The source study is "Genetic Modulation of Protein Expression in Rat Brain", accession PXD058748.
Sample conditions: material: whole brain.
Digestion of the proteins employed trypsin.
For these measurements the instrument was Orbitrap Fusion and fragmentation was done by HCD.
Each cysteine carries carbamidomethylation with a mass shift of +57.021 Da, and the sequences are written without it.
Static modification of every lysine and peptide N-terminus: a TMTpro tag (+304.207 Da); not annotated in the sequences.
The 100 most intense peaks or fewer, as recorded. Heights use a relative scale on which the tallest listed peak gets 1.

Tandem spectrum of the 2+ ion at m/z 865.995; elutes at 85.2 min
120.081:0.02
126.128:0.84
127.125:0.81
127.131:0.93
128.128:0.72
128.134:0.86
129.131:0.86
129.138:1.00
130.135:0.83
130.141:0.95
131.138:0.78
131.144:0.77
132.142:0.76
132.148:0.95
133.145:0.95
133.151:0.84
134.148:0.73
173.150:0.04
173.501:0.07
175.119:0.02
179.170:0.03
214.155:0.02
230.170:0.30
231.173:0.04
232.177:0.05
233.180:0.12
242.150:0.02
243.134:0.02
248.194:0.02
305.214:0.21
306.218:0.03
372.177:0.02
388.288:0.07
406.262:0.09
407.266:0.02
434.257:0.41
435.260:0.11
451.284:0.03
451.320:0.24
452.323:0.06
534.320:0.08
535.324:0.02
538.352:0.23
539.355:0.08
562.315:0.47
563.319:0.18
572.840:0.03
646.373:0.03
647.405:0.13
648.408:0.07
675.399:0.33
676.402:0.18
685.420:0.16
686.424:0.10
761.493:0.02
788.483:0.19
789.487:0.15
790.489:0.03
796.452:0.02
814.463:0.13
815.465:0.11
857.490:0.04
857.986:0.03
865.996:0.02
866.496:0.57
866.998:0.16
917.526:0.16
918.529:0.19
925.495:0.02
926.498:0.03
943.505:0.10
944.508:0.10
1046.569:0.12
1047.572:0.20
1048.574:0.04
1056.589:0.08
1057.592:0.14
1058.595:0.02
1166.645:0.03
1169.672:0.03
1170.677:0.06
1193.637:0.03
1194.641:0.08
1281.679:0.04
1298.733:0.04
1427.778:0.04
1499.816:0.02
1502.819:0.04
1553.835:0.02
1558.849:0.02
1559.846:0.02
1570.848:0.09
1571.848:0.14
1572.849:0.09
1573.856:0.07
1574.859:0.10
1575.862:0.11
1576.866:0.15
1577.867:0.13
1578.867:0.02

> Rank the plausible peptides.
EQILEEFSK
Confidence: 0.99

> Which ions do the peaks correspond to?
F immonium 120.081, tag reporter 126.128, tag reporter 127.125, tag reporter 127.131, tag reporter 128.128, tag reporter 128.134, tag reporter 129.131, tag reporter 129.138, tag reporter 130.135, tag reporter 130.141, tag reporter 131.138, tag reporter 131.144, tag reporter 132.142, tag reporter 132.148, tag reporter 133.145, tag reporter 133.151, tag reporter 134.148, internal QI-CO 214.155, internal QI 242.150, internal LE 243.134, tag ion 305.214, tag ion isotope 306.218, internal LEE 372.177, a1 406.262, a1 isotope 407.266, b1 434.257, b1 isotope 435.260, y1 451.320, y1 isotope 452.323, a2 534.320, a2 isotope 535.324, y2 538.352, y2 isotope 539.355, b2 562.315, b2 isotope 563.319, a3 647.405, a3 isotope 648.408, b3 675.399, b3 isotope 676.402, y3 685.420, y3 isotope 686.424, b4 788.483, b4 isotope 789.487, b4 2nd isotope 790.489, y4-H2O 796.452, y4 814.463, y4 isotope 815.465, parent++ 865.996, b5 917.526, y5-H2O 925.495, y5 943.505, y5 isotope 944.508, b6 1046.569, y6 1056.589, y7 1169.672, b7 1193.637

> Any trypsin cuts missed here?
The peptide contains none.

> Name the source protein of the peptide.
Heterogeneous nuclear ribonucleoprotein Q (Syncrip, Q7TP47), residues 167 to 175 (not unique: other genes encoding it, 1).